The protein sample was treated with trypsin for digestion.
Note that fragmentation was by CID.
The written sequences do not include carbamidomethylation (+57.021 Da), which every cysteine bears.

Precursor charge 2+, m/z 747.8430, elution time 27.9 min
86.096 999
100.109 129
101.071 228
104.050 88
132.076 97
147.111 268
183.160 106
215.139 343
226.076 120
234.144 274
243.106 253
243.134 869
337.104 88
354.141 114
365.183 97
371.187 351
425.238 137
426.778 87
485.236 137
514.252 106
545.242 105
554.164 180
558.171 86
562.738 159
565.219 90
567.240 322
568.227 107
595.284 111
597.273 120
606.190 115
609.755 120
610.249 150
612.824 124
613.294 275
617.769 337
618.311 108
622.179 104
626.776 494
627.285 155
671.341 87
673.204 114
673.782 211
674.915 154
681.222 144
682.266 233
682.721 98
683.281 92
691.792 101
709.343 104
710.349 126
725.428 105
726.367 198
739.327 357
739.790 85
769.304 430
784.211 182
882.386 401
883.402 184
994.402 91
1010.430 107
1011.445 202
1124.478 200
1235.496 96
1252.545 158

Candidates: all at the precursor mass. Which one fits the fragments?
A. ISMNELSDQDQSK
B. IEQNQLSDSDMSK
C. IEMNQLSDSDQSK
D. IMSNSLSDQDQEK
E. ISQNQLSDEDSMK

IEQNQLSDSDMSK, labeled B.

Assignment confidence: secure, 99%
Annotated peaks: 86.10 immonium L/I; 101.07 immonium Q; 104.05 immonium M; 147.11 y1; 215.14 a2; 234.14 y2; 243.11 int(QN); 243.13 b2; 365.18 y3; 371.19 b3; 485.24 b4; 562.74 y10^2; 567.24 y5; 595.28 b5-H2O; 613.29 b5; 617.77 y11-H2O^2; 626.78 y11^2; 682.27 y6; 709.34 b6-NH3; 726.37 b6; 739.33 prec-NH3^2; 769.30 y7; 882.39 y8; 1010.43 y9; 1124.48 y10; 1235.50 y11-NH3; 1252.55 y11